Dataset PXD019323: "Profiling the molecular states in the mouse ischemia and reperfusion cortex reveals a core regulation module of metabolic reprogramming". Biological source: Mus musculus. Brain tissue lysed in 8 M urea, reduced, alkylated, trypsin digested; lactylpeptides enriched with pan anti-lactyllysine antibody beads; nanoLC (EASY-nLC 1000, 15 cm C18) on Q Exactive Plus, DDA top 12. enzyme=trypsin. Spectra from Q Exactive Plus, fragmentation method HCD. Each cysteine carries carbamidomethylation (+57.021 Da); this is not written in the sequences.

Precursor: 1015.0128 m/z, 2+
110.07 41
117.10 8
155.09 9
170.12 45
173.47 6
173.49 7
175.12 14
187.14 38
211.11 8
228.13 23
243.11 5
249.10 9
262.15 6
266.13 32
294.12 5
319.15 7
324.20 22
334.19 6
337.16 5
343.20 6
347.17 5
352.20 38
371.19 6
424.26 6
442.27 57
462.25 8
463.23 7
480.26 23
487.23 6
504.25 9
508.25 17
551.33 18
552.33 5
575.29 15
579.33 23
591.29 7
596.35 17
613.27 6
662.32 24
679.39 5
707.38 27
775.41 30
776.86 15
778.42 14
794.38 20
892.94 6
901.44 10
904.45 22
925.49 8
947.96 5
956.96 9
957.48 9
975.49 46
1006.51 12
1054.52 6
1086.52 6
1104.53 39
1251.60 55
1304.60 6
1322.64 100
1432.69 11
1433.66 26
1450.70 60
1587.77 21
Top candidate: VQK(+86.04)HQAFEAELSANQSR, 90%
Mods: hydroxyisobutyrylation on K3
Molecular formula: C86H137N27O30
Calculated monoisotopic mass: 2028.0025 Da
Precursor mass error: +4.2 ppm
Bond coverage: 14 of 16
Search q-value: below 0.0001
Source protein: Spectrin alpha chain, non-erythrocytic 1 (Sptan1, P16546)
Position in protein: 611-627
Organism: Mus musculus
Neutral mass: 2028.011 Da
Residues whose order the peaks leave open: V1-Q2, N14-Q15
Labelled peaks: 110.07 -> Imm-H, 175.12 -> y1, 211.11 -> b2-NH3, 228.13 -> b2, 243.11 -> int. NQ, 262.15 -> y2, 266.13 -> int. HQ, 324.20 -> int. K(+86.04)H-CO, 337.16 -> int. HQA, 343.20 -> int. QK(+86.04), 347.17 -> int. QAF, 352.20 -> int. K(+86.04)H, 424.26 -> b3-H2O, 442.27 -> b3, 480.26 -> int. QK(+86.04)H, 487.23 -> y4-NH3, 504.25 -> y4, 551.33 -> a4, 575.29 -> y5, 579.33 -> b4, 662.32 -> y6, 679.39 -> a5, 707.38 -> b5, 775.41 -> y7, 778.42 -> b6, 794.38 -> y14++, 892.94 -> y15-NH3++, 901.44 -> y15++, 904.45 -> y8, 925.49 -> b7, 956.96 -> y16-NH3++, 957.48 -> y9-H2O, 975.49 -> y9, 1006.51 -> parent-NH3++, 1086.52 -> y10-H2O, 1104.53 -> y10, 1251.60 -> y11, 1322.64 -> y12, 1432.69 -> y13-H2O, 1433.66 -> y13-NH3, 1450.70 -> y13, 1587.77 -> y14